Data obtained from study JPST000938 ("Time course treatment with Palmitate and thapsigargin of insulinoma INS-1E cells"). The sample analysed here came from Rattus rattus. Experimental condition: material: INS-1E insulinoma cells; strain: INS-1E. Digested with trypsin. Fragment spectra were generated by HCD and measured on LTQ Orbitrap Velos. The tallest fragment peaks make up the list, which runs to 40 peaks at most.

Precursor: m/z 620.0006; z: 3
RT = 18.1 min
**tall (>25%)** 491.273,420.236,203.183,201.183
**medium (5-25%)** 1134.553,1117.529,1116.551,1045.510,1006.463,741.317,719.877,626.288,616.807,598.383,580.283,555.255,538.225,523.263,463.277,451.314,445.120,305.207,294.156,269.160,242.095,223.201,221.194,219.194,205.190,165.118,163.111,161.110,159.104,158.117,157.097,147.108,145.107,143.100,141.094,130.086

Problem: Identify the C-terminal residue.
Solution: Lysine, K.

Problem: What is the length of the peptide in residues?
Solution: A total of 11 residues.

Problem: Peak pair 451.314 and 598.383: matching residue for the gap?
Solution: Gap of 147.069 observed, consistent with residue mass 147.068 for phenylalanine (F).

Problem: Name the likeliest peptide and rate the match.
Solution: [iTRAQ8plex]-DAPGREDNTFK[iTRAQ8plex] (prob. 99%)

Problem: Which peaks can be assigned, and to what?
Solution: cleaved tag at 305.207, b1 at 420.236, y1 at 451.314, a2 at 463.277, b2 at 491.273, b7 2+ at 523.263, int PGRED at 555.255, b8 2+ at 580.283, y2 at 598.383, y10 2+ at 719.877, b7 at 1045.510

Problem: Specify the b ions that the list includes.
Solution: b1, b2, b7 and b8.

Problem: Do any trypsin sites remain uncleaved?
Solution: 1, after R5.

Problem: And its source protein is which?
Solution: Myelin basic protein (Mbp, A0A8L2QCS8, Rattus norvegicus), residues 211 to 221.

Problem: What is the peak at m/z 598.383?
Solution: That peak, m/z 598.383, is y2: the last 2 residues (FK), charge 1+.